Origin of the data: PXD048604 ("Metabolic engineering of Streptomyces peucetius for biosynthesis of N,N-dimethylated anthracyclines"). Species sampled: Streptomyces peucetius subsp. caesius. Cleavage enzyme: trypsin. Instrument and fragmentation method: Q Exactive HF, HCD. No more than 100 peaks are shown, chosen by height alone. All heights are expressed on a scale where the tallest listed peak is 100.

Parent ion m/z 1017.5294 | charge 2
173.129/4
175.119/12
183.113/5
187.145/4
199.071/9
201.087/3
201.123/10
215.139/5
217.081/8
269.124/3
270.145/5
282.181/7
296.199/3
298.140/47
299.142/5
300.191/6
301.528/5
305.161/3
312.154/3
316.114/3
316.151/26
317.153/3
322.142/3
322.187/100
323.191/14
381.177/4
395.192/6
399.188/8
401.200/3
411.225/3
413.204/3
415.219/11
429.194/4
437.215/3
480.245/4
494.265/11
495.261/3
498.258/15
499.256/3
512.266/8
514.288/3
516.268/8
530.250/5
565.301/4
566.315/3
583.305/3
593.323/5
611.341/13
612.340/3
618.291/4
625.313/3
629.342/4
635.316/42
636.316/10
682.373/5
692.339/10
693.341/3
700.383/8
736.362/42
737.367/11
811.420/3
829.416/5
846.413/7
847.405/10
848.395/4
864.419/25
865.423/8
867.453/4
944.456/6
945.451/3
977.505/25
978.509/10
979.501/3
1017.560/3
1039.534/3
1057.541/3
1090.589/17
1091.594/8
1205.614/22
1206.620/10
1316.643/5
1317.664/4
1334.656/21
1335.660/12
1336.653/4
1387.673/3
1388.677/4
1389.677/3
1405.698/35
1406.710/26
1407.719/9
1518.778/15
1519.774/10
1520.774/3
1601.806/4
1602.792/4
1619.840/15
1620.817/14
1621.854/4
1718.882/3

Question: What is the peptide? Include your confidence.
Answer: DTVVTLAEDLLQTPTDFR 0.99

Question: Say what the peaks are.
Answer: 173.129 = internal-TV-28, 175.119 = y1, 183.113 = internal-TV-18, 187.145 = internal-TL-28, 199.071 = b2-18, 201.087 = internal-AE, 201.123 = internal-TV, 215.139 = internal-TL, 217.081 = b2, 282.181 = internal-TVV-18, 298.140 = b3-18, 299.142 = b3-18 isotope, 300.191 = internal-TVV, 305.161 = y2-17, 316.114 = internal-AED, 316.151 = b3, 317.153 = b3 isotope, 322.187 = y2, 323.191 = y2 isotope, 415.219 = b4, 437.215 = y3, 498.258 = b5-18, 499.256 = b5-18 isotope, 516.268 = b5, 611.341 = b6-18, 612.340 = b6-18 isotope, 618.291 = y5-17, 635.316 = y5, 636.316 = y5 isotope, 682.373 = b7-18, 700.383 = b7, 736.362 = y6, 737.367 = y6 isotope, 811.420 = b8-18, 846.413 = y7-18, 864.419 = y7, 865.423 = y7 isotope, 944.456 = b9, 945.451 = b9 isotope, 977.505 = y8, 978.509 = y8 isotope, 1039.534 = b10-18, 1057.541 = b10, 1090.589 = y9, 1091.594 = y9 isotope, 1205.614 = y10, 1206.620 = y10 isotope, 1316.643 = y11-18, 1334.656 = y11, 1335.660 = y11 isotope, 1336.653 = y11 2nd isotope, 1387.673 = y12-18, 1388.677 = y12-17, 1389.677 = y12-17 isotope, 1405.698 = y12, 1406.710 = y12 isotope, 1407.719 = y12 2nd isotope, 1518.778 = y13, 1519.774 = y13 isotope, 1520.774 = y13 2nd isotope, 1601.806 = y14-18, 1602.792 = y14-17, 1619.840 = y14, 1718.882 = y15

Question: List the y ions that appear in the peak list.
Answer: y1, y2, y3, y5, y6, y7, y8, y9, y10, y11, y12, y13, y14 and y15.

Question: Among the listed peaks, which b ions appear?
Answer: b2, b3, b4, b5, b7, b9 and b10.